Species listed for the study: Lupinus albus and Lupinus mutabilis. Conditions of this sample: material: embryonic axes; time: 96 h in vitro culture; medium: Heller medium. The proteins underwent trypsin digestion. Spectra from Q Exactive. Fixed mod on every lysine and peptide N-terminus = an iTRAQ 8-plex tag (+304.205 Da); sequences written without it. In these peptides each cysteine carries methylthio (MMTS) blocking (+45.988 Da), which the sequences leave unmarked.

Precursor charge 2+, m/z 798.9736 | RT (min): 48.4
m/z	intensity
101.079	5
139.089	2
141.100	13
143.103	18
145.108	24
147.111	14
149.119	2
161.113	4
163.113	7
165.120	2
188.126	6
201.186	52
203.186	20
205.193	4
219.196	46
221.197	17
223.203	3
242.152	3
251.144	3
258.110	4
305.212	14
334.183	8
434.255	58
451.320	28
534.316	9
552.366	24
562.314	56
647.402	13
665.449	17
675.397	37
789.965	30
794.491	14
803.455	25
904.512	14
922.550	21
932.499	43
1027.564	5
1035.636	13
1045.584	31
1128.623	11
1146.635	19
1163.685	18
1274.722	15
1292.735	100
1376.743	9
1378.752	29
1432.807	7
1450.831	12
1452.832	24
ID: EQIQELTK
Reliability: very high, 99%
Modified residues: only the fixed ones
Calculated mass: 1595.9344 Da
Precursor error: -1.1 ppm
Bond coverage: 7 of 7
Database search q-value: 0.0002
Observed mass: 1595.933 Da
Order not fixed by the main ion series: none
Peaks accounted for:
ion	m/z
int(QI)	242.152
int(QE)	258.110
whole tag	305.212
b1	434.255
y1	451.320
a2	534.316
y2	552.366
b2	562.314
a3	647.402
y3	665.449
b3	675.397
precursor-H2O 2+	789.965
y4	794.491
b4	803.455
y5	922.550
b5	932.499
b6-H2O	1027.564
y6	1035.636
b6	1045.584
b7-H2O	1128.623
b7	1146.635
y7	1163.685